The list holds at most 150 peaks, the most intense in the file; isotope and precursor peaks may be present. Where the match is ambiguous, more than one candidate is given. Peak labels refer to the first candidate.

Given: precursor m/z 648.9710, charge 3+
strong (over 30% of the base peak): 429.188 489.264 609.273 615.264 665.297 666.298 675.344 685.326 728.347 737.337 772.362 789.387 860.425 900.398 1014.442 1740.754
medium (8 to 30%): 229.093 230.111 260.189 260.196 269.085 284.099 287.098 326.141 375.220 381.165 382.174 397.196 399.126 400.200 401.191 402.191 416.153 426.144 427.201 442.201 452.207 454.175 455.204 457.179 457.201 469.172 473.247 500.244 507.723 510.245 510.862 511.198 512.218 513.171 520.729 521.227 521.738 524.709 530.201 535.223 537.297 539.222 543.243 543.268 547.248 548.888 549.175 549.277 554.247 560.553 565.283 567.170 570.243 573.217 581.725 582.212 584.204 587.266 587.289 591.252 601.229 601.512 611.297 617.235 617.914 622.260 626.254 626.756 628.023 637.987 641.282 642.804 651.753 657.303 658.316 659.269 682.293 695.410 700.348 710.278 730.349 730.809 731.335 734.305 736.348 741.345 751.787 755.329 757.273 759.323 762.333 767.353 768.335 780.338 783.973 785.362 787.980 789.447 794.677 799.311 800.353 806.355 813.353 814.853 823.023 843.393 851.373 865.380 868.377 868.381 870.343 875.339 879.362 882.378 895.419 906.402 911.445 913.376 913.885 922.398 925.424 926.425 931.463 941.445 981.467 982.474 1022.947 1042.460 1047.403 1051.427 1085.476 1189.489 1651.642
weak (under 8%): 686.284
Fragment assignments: 260.196 is y2 +IK, 375.220 is y3 +D, 489.264 is y4 +N, 675.344 is y5 +W, 789.387 is y6 +N, 860.425 is y7 +A, 931.463 is y8 +A, 609.273 is y11++ +GDN, 429.188 is b4, 615.264 is b5 +W, 728.347 is b6 +L, 785.362 is b7 +G, 900.398 is b8 +D, 1014.442 is b9 +N, 507.723 is b9++, 1085.476 is b10 +A, 543.243 is b10++, 658.316 is y5-NH3, 772.362 is y6-NH3, 843.393 is y7-NH3, 657.303 is y12-NH3++, 767.353 is b7-H2O, 882.378 is b8-H2O, 570.243 is b11-NH3++, 401.191 is a4, 587.266 is a5, 287.098 is GDN internal, 381.165 is GHW internal, 416.153 is WND internal, 530.201 is NWND internal, 402.191 is a4 iso1
Putative IDs:
1) YAGHWLGDNAANWNDIK | firm, 99%
Modified residues: none
Formula: C88H121N25O26
Monoisotopic mass: 1943.8915 Da
Share of listed intensity explained: 35%
Observed mass: 1943.891 Da
Stretches of unproven order: Y1-H4, I16-K17

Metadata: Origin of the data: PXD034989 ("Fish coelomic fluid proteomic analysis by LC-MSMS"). The proteins were cleaved with trypsin. The instrument was timsTOF Pro.